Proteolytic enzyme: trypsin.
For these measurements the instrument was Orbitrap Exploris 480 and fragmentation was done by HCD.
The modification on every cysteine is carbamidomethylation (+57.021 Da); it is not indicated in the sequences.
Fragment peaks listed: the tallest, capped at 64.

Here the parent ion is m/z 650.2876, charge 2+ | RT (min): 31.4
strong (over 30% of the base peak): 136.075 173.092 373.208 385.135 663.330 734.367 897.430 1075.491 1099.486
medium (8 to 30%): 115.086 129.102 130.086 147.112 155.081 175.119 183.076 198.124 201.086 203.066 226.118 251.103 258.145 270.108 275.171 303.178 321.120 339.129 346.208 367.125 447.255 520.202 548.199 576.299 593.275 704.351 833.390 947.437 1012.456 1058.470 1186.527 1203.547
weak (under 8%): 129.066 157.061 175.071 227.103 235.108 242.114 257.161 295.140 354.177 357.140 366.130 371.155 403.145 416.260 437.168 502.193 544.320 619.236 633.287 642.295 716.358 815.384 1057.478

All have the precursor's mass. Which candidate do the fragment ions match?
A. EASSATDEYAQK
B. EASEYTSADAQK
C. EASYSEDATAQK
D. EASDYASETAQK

D
Matched b and y ion counts: 6 for A, 6 for B, 7 for C and 12 for D.

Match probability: 0.99
Marked peaks: 147.112 (y1), 275.171 (y2), 346.208 (y3), 447.255 (y4), 576.299 (y5), 663.330 (y6), 734.367 (y7), 897.430 (y8), 1012.456 (y9), 1099.486 (y10), 201.086 (b2), 403.145 (b4), 129.102 (y1-18), 130.086 (y1-17), 257.161 (y2-18), 258.145 (y2-17), 716.358 (y7-18), 183.076 (b2-18), 270.108 (b3-18), 385.135 (b4-18), 548.199 (b5-18), 619.236 (b6-18), 173.092 (a2), 175.071 (int(SD-28)), 203.066 (int(SD)), 235.108 (int(YA)), 366.130 (int(SDY)), 437.168 (int(ASDY)), 136.075 (immonium Y)